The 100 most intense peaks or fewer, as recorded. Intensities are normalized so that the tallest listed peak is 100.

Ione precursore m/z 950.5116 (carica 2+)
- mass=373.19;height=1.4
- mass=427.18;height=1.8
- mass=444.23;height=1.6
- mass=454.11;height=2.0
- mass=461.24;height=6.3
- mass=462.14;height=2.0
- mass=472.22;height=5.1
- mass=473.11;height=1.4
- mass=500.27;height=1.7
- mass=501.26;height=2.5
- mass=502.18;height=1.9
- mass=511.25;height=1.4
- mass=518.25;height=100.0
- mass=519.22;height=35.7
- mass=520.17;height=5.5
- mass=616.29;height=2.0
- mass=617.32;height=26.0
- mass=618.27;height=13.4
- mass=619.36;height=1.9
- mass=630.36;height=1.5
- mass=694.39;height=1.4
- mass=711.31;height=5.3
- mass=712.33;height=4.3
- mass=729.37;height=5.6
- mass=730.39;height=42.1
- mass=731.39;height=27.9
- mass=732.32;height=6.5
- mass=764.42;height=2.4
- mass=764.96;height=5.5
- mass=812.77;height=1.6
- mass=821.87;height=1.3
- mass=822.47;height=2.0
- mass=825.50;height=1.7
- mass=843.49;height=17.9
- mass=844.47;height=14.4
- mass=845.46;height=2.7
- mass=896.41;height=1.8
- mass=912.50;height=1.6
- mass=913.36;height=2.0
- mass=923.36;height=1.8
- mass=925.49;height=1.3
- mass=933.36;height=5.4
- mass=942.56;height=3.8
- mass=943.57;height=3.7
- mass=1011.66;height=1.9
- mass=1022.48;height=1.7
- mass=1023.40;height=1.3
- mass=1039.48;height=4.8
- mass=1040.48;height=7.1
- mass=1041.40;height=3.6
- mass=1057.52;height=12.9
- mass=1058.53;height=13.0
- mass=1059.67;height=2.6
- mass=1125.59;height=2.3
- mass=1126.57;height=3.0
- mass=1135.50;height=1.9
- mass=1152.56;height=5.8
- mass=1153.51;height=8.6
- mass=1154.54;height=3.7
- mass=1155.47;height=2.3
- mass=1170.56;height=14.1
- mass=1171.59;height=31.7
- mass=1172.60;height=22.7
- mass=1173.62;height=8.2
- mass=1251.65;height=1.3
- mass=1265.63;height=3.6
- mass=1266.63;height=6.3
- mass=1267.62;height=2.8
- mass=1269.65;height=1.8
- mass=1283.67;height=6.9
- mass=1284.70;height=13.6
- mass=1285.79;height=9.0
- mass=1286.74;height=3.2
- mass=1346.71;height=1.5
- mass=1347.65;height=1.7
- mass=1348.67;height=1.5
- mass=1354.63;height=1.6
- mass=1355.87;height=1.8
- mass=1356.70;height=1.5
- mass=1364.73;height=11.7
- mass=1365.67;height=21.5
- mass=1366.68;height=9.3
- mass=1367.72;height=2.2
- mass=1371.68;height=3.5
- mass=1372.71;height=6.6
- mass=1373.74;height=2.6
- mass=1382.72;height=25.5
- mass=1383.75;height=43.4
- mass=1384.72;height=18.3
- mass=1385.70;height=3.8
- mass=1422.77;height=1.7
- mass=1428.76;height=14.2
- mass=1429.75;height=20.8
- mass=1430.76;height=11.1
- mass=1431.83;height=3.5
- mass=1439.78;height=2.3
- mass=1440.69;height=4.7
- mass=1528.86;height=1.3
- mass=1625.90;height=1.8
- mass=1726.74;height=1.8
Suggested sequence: SGIDVGSINDVILVGGQTR (0.99)
PTMs: none
Calculated mass: 1899.0062 Da
Error: +1.3 ppm
Matched intensity: 61%
Neutral mass: 1899.009 Da
Peptide ends: one end was not made by the enzyme
Residues whose order the peaks leave open: S1-D4, N9-D10, G16-R19
Peak labels: y4 at 461.24, y4 isotope at 462.14, b5 at 472.22, b5 isotope at 473.11, y5 at 518.25, y5 isotope at 519.22, b7 at 616.29, y6 at 617.32, y6 isotope at 618.27, b8-H2O at 711.31, b8 at 729.37, y7 at 730.39, y15^2 at 764.42, y8 at 843.49, y9 at 942.56, b11 or y10 at 1057.52, b12-H2O at 1152.56, b12-NH3 at 1153.51, b12 at 1170.56, y11 at 1171.59, y11 isotope at 1172.60, b13-H2O at 1265.63, b13 at 1283.67, y12 at 1284.70, y12 isotope at 1285.79, b14-H2O at 1364.73, b14-NH3 at 1365.67, b14-NH3 isotope at 1366.68, y13 at 1371.68, b14 at 1382.72, y14 at 1428.76, b15 at 1439.78

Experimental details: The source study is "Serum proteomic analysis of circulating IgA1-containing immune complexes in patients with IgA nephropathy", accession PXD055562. Proteins were digested with trypsin. Analysis was carried out on LTQ Orbitrap Velos. Fragment tolerance: 0.5 m/z.